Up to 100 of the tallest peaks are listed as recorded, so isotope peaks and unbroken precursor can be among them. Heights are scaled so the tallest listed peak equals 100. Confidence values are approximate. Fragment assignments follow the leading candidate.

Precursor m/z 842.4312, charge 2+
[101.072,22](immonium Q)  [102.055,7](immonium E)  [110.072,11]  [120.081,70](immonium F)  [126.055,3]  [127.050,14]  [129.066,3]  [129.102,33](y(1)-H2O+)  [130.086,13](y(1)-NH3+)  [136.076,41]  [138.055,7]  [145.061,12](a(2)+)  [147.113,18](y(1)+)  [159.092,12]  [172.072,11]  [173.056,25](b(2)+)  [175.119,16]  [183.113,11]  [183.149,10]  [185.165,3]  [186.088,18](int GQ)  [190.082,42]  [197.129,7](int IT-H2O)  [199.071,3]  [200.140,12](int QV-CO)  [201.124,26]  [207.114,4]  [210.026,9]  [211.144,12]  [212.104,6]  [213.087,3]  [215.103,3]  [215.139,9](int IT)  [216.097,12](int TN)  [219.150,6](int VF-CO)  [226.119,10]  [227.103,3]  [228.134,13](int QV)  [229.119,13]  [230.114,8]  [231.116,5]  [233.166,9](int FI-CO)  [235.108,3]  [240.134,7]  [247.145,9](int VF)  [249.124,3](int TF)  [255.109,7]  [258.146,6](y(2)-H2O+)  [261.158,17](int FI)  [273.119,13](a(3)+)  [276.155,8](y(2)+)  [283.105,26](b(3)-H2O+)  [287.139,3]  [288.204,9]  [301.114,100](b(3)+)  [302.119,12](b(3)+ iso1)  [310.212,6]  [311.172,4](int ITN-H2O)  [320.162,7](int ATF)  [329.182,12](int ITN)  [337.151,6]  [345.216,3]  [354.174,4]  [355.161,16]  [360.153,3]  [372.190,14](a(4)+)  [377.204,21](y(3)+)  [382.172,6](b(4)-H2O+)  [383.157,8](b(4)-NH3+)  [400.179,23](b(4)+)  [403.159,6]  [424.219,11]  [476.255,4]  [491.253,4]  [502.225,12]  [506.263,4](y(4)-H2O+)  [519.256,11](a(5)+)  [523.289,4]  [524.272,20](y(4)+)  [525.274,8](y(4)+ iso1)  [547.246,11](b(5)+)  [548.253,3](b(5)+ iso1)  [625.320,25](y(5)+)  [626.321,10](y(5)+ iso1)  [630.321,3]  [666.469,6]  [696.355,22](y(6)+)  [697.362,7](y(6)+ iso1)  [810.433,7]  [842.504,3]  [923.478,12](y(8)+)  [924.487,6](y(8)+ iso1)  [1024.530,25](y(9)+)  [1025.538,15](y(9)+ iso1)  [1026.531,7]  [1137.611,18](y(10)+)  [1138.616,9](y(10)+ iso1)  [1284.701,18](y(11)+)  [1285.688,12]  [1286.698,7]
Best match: N[Deamidated]GQVFITNLATFTEK
How sure: fairly high
Mods: deamidation on N1 | Matched intensity: 64% | Bond coverage: 12 of 14 | From protein: Coiled-coil domain-containing protein 180 (CCDC180, Q9P1Z9) | Organism: Homo sapiens

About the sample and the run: The biological source of the sample is Homo sapiens. The proteins had been digested by trypsin. Fragmentation by HCD.